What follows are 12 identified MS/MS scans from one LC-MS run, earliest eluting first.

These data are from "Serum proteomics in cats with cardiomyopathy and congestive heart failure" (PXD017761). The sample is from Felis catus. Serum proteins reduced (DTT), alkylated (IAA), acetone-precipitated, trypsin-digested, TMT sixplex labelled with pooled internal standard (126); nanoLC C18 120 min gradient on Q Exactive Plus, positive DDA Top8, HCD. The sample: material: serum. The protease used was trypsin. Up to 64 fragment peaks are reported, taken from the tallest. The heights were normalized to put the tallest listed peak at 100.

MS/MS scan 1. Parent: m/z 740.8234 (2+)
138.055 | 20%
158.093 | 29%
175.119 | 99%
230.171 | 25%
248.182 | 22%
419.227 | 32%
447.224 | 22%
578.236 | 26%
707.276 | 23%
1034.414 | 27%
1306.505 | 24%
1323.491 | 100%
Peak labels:
158.093 → y1-17
175.119 → y1
230.171 → whole tag
419.227 → a2
447.224 → b2
578.236 → y5
707.276 → y6
1034.414 → y9
1306.505 → b10
Top candidate: (+229.16)-GC(+57.02)PTEEGC(+57.02)GER
Assignment confidence: very likely

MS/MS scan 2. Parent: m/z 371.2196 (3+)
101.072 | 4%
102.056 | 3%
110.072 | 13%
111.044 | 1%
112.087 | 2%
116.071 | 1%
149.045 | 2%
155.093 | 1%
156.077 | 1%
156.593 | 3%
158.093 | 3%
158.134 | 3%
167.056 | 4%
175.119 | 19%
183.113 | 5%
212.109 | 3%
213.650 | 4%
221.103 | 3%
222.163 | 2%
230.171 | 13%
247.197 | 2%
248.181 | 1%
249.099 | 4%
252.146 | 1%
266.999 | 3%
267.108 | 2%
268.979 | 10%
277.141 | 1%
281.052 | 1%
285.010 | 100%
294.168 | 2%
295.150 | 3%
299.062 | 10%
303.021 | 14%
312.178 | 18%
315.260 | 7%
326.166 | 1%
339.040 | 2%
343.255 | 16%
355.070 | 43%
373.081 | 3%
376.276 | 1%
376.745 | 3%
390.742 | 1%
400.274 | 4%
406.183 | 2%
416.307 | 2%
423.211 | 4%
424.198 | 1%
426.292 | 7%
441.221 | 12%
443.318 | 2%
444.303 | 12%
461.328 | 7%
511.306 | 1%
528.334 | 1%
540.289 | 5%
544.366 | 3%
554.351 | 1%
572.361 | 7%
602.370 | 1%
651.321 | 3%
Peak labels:
101.072 → imm Q
102.056 → imm E
110.072 → imm H
112.087 → imm R-17
156.593 → y2(2+)
158.093 → y1-17
175.119 → y1
212.109 → y3-18(2+)
230.171 → whole tag
294.168 → y2-18
295.150 → y2-17
312.178 → y2
315.260 → a1
326.166 → y5-17(2+)
343.255 → b1
416.307 → a2
423.211 → y3-18
424.198 → y3-17
426.292 → b2-18
441.221 → y3
444.303 → b2
540.289 → y4
544.366 → a3
554.351 → b3-18
572.361 → b3
651.321 → y5-17
Top candidate: (+229.16)-LTQVEHR
Assignment confidence: near certain

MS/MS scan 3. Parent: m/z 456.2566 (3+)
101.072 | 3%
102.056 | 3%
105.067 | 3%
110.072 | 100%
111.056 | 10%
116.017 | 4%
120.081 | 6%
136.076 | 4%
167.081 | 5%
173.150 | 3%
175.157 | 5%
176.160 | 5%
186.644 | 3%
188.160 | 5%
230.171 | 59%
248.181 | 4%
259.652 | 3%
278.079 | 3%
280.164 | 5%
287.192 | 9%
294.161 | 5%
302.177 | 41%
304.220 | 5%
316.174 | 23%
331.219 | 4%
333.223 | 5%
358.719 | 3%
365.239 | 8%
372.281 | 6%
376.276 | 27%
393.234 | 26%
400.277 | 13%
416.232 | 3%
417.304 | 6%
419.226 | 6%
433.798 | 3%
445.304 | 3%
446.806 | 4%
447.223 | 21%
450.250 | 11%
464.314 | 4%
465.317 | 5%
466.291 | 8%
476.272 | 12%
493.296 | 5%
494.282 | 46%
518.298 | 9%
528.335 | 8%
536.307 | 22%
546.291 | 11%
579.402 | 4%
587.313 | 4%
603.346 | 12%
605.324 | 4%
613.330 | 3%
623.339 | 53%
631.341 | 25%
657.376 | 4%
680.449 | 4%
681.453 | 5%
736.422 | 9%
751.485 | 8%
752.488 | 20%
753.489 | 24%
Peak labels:
110.072 → imm H
136.076 → imm Y
230.171 → whole tag
316.174 → b3(2+)
365.239 → a1
376.276 → y1
393.234 → b1
416.232 → b5(2+)
450.250 → precursor-18(3+)
466.291 → a2
476.272 → b2-18
494.282 → b2
518.298 → y2-18
536.307 → y2
603.346 → a3
605.324 → y3-18
613.330 → b3-18
623.339 → y3
631.341 → b3
736.422 → y4
Top candidate: (+229.16)-YTHLSC(+57.02)K(+229.16)
Assignment confidence: near certain

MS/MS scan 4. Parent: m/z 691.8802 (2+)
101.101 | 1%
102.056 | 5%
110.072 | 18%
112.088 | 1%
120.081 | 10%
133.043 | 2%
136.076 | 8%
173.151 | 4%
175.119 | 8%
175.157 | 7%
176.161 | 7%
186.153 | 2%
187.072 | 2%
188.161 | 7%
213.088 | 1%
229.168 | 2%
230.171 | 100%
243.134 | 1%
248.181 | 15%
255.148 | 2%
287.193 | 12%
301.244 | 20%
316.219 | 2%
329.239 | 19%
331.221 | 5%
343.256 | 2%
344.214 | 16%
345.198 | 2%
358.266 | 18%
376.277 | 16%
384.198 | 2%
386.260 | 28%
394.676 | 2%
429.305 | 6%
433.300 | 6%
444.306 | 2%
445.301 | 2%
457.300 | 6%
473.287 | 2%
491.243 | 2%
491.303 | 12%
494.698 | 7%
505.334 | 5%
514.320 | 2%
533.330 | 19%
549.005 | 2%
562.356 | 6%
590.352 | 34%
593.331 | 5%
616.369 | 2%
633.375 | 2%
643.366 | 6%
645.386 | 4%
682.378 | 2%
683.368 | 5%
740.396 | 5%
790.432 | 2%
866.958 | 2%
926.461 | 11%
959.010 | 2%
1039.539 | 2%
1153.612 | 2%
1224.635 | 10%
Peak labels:
102.056 → imm E
120.081 → imm F
133.043 → imm C(cam)
230.171 → whole tag
316.219 → a1
344.214 → b1
358.266 → y1-18
376.277 → y1
429.305 → a2
433.300 → y2
457.300 → b2
514.320 → b3
593.331 → y3
643.366 → b4
683.368 → precursor-17(2+)
740.396 → y4
790.432 → b5
926.461 → y6
1039.539 → y7
Top candidate: (+229.16)-NIGEFC(+57.02)GK(+229.16)
Assignment confidence: near certain

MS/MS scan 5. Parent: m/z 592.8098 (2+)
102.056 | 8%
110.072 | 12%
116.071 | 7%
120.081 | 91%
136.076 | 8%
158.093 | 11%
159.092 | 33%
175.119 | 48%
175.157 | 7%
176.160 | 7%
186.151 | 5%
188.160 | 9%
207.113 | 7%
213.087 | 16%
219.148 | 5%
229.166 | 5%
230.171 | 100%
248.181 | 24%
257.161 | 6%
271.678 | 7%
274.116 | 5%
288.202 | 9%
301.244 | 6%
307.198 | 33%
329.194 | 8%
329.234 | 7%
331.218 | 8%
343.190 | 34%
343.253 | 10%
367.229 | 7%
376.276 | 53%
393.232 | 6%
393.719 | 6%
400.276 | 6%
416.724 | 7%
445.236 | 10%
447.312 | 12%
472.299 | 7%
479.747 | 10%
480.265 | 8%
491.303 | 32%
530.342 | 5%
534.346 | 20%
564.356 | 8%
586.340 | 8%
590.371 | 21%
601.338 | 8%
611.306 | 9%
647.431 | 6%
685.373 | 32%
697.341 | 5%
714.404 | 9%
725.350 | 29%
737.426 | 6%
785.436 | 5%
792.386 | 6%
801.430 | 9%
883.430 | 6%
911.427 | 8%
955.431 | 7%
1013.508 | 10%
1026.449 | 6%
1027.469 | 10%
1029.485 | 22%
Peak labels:
136.076 → imm Y
158.093 → y1-17
159.092 → imm W
175.119 → y1
230.171 → whole tag
257.161 → y2-17
393.232 → b1
480.265 → b2
611.306 → b3
725.350 → b4
792.386 → y6
883.430 → a5
911.427 → b5
Top candidate: (+229.16)-YSMNWVR
Assignment confidence: near certain

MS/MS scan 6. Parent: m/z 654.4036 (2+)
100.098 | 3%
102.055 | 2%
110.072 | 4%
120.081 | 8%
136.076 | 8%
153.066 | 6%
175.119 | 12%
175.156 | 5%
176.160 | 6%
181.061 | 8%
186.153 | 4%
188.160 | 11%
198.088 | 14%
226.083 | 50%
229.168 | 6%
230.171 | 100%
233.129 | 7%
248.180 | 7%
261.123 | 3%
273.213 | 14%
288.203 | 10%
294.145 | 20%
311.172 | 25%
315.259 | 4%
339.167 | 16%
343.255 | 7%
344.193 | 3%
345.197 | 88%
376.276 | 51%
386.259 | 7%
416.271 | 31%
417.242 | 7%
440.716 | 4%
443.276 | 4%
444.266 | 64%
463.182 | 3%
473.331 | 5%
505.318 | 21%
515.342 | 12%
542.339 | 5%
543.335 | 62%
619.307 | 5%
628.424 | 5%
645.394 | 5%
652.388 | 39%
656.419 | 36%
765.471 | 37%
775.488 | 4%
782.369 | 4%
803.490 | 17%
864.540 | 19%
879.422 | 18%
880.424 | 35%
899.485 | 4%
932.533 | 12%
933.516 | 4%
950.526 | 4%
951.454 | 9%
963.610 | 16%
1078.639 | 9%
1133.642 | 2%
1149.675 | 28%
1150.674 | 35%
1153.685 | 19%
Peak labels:
102.055 → imm E
120.081 → imm F
230.171 → whole tag
345.197 → b1
376.276 → y1
416.271 → a2
444.266 → b2
505.318 → y2
515.342 → a3
543.335 → b3
628.424 → a4
645.394 → precursor-18(2+)
652.388 → y3
656.419 → b4
765.471 → y4
775.488 → a5
803.490 → b5
864.540 → y5
932.533 → b6
963.610 → y6
Top candidate: (+229.16)-DVVLFEK(+229.16)
Assignment confidence: near certain

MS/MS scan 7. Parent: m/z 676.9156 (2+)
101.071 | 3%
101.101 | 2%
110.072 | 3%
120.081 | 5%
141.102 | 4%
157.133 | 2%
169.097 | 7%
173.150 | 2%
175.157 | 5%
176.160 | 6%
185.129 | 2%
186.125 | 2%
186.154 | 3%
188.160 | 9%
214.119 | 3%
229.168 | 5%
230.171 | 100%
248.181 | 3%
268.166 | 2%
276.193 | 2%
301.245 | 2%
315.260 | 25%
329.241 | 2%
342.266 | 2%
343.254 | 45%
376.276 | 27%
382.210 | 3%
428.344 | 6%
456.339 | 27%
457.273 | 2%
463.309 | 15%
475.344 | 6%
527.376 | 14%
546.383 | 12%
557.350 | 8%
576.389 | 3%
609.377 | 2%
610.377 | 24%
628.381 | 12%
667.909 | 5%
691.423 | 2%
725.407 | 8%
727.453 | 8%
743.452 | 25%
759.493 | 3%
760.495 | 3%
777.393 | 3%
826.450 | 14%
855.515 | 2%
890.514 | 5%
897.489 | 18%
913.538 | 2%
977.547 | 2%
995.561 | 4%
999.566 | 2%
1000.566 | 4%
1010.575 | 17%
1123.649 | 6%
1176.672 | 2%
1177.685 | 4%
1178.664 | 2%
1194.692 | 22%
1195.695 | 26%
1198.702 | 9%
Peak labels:
120.081 → imm F
157.133 → internal LA-28
185.129 → internal LA
230.171 → whole tag
315.260 → a1
343.254 → b1
376.276 → y1
428.344 → a2
456.339 → b2
463.309 → y2
527.376 → b3
610.377 → y3
667.909 → precursor-18(2+)
725.407 → y4
743.452 → b5
826.450 → y5
890.514 → b6
897.489 → y6
977.547 → b7
1010.575 → y7
Top candidate: (+229.16)-LLATDFSK(+229.16)
Assignment confidence: near certain
Another precursor seems to contribute: (+229.16)-VLDAVQGSPAVNVAVK(+229.16) (3+), giving y2 475.344, y3 546.383, b3 557.350, b5 727.453, y5 759.493, b6 855.515, b8 999.566

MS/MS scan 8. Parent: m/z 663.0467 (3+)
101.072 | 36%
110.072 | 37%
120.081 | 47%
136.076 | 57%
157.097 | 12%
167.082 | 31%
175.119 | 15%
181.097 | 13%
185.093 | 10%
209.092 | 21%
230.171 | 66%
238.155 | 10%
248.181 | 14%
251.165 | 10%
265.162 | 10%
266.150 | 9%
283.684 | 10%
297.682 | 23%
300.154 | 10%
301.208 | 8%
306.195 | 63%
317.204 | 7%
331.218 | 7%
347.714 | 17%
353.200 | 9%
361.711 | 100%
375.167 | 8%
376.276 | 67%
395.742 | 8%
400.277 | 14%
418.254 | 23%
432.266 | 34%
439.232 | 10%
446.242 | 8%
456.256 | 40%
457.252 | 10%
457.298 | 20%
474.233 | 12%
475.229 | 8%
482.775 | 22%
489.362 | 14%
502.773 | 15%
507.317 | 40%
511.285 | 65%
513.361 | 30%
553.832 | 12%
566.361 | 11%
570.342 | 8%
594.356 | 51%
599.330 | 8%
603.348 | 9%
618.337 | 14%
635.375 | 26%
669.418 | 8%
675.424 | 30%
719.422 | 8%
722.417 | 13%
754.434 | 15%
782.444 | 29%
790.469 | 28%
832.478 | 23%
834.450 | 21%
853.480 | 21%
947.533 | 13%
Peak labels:
101.072 → imm Q
110.072 → imm H
120.081 → imm F
230.171 → whole tag
297.682 → b3(2+)
300.154 → internal LEG
353.200 → b4-17(2+)
361.711 → b4(2+)
376.276 → y1
418.254 → b5(2+)
457.298 → b2
482.775 → b6(2+)
502.773 → b7-17(2+)
507.317 → y2
511.285 → b7(2+)
566.361 → a3
594.356 → b3
603.348 → b9(2+)
635.375 → y3
722.417 → b4
782.444 → y4
853.480 → y5
Top candidate: (+229.16)-LNHQLEGLAFQMK(+229.16)
Assignment confidence: near certain

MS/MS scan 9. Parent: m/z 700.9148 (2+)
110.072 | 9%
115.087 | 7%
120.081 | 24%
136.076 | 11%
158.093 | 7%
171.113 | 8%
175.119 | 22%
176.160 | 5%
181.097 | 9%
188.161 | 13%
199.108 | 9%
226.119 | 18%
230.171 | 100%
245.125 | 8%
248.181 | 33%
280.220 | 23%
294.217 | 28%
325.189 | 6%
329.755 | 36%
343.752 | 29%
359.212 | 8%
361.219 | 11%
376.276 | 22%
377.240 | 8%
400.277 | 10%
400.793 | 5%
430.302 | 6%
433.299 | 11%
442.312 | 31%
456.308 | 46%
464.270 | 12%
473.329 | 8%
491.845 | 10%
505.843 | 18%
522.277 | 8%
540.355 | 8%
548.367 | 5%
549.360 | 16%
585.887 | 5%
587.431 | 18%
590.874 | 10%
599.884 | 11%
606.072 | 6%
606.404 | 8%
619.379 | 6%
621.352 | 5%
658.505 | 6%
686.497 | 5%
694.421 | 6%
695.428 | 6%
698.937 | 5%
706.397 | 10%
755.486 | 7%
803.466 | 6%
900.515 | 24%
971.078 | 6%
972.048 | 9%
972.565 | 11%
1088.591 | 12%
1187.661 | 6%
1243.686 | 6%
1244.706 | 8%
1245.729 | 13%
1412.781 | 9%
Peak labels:
120.081 → imm F
230.171 → whole tag
376.276 → y1
377.240 → b1
464.270 → b2
548.367 → y3
549.360 → a3
695.428 → y4
706.397 → b4
Top candidate: (+229.16)-FSIEFTAK(+229.16)
Assignment confidence: very likely
Another precursor seems to contribute: (+229.16)-K(+229.16)VPQVSTPTLVEVSR (3+), giving y1 175.119, y3 361.219, b2 686.497, y7 803.466, y8 900.515, y10 1088.591, y11 1187.661, y13 1412.781

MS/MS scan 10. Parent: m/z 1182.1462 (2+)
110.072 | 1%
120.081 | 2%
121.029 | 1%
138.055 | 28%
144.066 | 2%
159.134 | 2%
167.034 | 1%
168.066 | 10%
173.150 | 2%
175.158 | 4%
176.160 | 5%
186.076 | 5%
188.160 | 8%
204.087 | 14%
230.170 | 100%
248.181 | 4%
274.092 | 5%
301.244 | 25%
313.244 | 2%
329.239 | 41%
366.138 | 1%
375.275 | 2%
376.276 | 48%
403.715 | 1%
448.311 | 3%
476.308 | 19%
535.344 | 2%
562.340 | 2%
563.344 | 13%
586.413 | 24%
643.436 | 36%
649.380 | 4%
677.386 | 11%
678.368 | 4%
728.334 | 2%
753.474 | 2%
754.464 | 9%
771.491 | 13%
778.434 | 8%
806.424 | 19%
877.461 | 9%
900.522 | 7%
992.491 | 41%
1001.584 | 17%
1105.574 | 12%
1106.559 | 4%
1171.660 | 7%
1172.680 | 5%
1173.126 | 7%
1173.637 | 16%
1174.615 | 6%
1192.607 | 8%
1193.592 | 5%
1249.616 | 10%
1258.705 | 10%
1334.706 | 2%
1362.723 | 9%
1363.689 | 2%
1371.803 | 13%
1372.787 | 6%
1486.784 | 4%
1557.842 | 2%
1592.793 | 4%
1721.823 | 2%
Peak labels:
120.081 → imm F
230.170 → whole tag
301.244 → a1
329.239 → b1
376.276 → y1
448.311 → a2
476.308 → b2
535.344 → a3
563.344 → b3
586.413 → y3
643.436 → y4
677.386 → b4
754.464 → y5-17
771.491 → y5
778.434 → a5
806.424 → b5
877.461 → b6
992.491 → b7
1001.584 → y7
1105.574 → b8
1173.637 → precursor-17(2+)
1192.607 → b9
1249.616 → b10
1258.705 → y10
1362.723 → b11
1371.803 → y11
1592.793 → b13
Top candidate: (+229.16)-VFSNEADLSGITEQGPLK(+229.16)
Assignment confidence: near certain

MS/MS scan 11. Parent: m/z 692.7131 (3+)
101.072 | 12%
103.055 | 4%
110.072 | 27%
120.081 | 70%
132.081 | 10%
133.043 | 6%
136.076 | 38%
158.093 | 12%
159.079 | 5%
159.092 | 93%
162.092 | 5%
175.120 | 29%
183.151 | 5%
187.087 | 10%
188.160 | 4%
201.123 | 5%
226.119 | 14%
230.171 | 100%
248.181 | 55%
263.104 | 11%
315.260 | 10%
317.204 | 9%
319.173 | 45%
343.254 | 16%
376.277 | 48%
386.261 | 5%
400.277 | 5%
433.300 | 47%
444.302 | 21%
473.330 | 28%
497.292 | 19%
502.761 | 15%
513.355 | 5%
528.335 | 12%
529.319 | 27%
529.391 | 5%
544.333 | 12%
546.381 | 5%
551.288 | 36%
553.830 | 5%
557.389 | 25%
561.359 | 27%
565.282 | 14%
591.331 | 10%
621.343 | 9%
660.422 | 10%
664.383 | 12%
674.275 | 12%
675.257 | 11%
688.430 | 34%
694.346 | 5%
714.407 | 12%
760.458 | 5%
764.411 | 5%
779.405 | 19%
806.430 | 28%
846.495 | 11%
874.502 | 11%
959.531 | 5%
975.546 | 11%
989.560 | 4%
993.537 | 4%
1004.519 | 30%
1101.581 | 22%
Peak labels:
101.072 → imm Q
136.076 → imm Y
158.093 → y1-17
159.092 → imm W
175.120 → y1
230.171 → whole tag
315.260 → a1
343.254 → b1
444.302 → b2
502.761 → y9(2+)
529.391 → a3
551.288 → y10(2+)
557.389 → b3
688.430 → b4
779.405 → y7
874.502 → b5
975.546 → b6
1004.519 → y9
1101.581 → y10
Top candidate: (+229.16)-ITIMWTPPQSPVTGYR
Assignment confidence: near certain

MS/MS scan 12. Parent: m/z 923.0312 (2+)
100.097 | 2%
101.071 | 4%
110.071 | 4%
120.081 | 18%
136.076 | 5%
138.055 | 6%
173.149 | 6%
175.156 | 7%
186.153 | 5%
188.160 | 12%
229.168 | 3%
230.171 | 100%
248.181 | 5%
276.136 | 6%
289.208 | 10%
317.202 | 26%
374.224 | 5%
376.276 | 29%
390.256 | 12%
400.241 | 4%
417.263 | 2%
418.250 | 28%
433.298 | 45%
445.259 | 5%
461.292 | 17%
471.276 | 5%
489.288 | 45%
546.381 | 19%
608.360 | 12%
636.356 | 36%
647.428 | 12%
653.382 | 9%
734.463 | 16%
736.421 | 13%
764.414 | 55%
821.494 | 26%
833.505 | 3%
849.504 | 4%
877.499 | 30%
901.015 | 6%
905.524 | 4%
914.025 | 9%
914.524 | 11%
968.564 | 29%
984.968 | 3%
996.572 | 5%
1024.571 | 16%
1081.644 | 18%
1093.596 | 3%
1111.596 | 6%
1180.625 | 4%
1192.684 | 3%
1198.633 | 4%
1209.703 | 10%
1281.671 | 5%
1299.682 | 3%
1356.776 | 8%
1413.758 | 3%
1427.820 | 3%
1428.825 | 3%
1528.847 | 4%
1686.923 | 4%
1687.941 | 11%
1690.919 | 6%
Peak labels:
101.071 → imm Q
120.081 → imm F
230.171 → whole tag
276.136 → internal FQ
289.208 → a1
317.202 → b1
376.276 → y1
390.256 → a2
400.241 → b2-18
418.250 → b2
433.298 → y2
461.292 → a3
471.276 → b3-18
489.288 → b3
546.381 → y3
608.360 → a4
636.356 → b4
647.428 → y4
734.463 → y5
736.421 → a5
764.414 → b5
821.494 → y6
849.504 → a6
877.499 → b6
914.025 → precursor-18(2+)
914.524 → precursor-17(2+)
968.564 → y7
996.572 → a7
1024.571 → b7
1081.644 → y8
1093.596 → b8-18
1111.596 → b8
1180.625 → b9-18
1192.684 → y9-17
1198.633 → b9
1209.703 → y9
1281.671 → b10-18
1299.682 → b10
1356.776 → y10
1427.820 → y11
1428.825 → y11+i
1528.847 → y12
Top candidate: (+229.16)-STAFQLFSSTLGK(+229.16)
Assignment confidence: near certain